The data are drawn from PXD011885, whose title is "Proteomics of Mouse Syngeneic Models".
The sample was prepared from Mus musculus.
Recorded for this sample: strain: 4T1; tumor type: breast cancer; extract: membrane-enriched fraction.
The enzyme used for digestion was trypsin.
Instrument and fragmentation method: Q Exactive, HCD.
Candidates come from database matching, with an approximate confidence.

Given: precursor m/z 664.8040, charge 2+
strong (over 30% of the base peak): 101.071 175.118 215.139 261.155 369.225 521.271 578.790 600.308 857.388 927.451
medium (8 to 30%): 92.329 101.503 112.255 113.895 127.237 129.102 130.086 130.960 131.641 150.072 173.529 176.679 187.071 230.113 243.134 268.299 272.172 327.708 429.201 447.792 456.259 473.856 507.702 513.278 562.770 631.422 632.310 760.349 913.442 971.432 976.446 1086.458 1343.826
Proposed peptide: LEDNPC[+57.0215]SGSPPR, 90%
PTMs: carbamidomethylation on C6 | Chemical formula: C53H85N17O21S | Theoretical neutral mass: 1327.5827 Da | Matched intensity: 37% | Observed mass: 1327.593 Da
Assigned peaks: y1 175.118, a2 215.139, b2 243.134, y2 272.172, y3 369.225, y8++ 429.201, y4 456.259, y5 513.278, y6 600.308, y7 760.349, y8 857.388, y9 971.432, y10 1086.458